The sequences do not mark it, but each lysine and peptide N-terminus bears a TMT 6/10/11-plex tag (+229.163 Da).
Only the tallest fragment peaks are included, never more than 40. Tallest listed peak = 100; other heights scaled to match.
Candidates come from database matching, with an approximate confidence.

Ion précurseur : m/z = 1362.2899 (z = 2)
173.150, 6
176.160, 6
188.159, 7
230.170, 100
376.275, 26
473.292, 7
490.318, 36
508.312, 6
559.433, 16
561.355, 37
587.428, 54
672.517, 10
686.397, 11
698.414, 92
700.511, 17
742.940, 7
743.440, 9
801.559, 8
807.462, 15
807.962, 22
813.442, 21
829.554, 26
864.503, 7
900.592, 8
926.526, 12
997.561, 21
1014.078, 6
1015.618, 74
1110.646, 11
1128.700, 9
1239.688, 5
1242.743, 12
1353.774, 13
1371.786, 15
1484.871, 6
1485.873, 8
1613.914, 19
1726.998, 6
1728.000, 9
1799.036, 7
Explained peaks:
376.275  y1 +K
490.318  y2 +N
561.355  y3 +A
698.414  y4 +H
813.442  y5 +D
926.526  y6 +L
997.561  y7 +A
1110.646  y8 +I
1239.688  y9 +E
587.428  b1 +K
700.511  b2 +L
829.554  b3 +E
900.592  b4 +A
1015.618  b5 +D
1128.700  b6 +I
1242.743  b7 +N
1371.786  b8 +E
1484.871  b9 +L
742.940  b9^2+
1613.914  b10 +E
807.462  b10^2+
1726.998  b11 +I
473.292  y2-17
559.433  a1
672.517  a2
801.559  a3
1353.774  precursor-17^2+
230.170  intact tag
743.440  b9^2+ isotope
807.962  b10^2+ isotope
1485.873  b9 isotope
1728.000  b11 isotope
Candidate peptides:
- KLEADINELEIALDHANK, fairly confident
Formula: C112[13C]12H206N27[15N]3O37
Calculated mass: 2722.5474 Da
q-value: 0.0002
Neutral mass: 2722.565 Da

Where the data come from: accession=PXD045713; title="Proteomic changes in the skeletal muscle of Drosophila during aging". Species: Drosophila melanogaster. Sample details: run type: fraction series; strain: w1118; material: thorax (skeletal muscle), male; mixed conditions: age 1 week and 8 weeks; fraction: 15. Digest: trypsin. Fragmentation by HCD; spectra measured on Orbitrap Fusion.